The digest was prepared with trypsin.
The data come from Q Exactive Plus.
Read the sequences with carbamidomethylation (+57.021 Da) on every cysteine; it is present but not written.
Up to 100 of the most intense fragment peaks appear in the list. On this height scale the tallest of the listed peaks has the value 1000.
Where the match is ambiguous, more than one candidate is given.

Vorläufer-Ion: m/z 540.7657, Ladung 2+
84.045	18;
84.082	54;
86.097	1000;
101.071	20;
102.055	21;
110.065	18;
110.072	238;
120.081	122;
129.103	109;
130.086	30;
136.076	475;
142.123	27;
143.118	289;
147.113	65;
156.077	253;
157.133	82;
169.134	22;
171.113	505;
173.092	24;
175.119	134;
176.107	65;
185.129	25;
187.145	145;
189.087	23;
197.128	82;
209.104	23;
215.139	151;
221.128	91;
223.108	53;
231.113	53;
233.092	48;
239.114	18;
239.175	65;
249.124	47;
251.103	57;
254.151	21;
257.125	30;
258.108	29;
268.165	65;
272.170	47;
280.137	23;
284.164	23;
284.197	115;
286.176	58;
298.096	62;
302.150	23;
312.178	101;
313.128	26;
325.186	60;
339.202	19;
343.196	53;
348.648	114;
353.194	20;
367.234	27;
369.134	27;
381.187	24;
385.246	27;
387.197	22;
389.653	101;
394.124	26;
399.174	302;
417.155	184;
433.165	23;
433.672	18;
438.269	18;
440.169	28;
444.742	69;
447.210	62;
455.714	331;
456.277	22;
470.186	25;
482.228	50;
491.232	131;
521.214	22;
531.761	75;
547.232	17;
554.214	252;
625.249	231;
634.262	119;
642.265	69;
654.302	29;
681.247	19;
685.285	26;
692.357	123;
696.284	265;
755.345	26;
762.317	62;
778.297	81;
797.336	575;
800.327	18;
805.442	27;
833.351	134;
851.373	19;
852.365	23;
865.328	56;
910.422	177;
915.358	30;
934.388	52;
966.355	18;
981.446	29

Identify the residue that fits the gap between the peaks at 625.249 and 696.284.
Gap of 71.035 observed, consistent with residue mass 71.037 for alanine (A).

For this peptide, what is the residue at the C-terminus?
H, histidine.

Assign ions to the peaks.
86.097 -> Imm-L/I, 797.336 -> y7, 171.113 -> b2, 455.714 -> y8 2+, 399.174 -> y7 2+, 143.118 -> a2, 696.284 -> y6, 156.077 -> y1, 554.214 -> y4, 110.072 -> Imm-H, 625.249 -> y5, 417.155 -> y3, 910.422 -> y8, 215.139 -> int IT, 187.145 -> int IT-CO, 491.232 -> y9 2+, 284.197 -> b3, 348.648 -> y6 2+, 157.133 -> int AI-CO, 197.128 -> int IT-H2O, 531.761 -> precursor-H2O 2+, 268.165 -> int AIT-H2O, 298.096 -> int HC, 286.176 -> int AIT, 482.228 -> y9-H2O 2+, 257.125 -> y2, 981.446 -> y9, 440.169 -> int AAHC, 385.246 -> b4, 369.134 -> int AHC, 367.234 -> b4-H2O, 313.128 -> y5 2+, 185.129 -> int AI, 381.187 -> int TAAH, 173.092 -> int TA, 209.104 -> int AH, 456.277 -> b5, 239.114 -> y2-H2O, 438.269 -> b5-H2O

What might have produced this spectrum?
VAITAAHCTH
Confidence: near certain, 99%
Close rivals: none in contention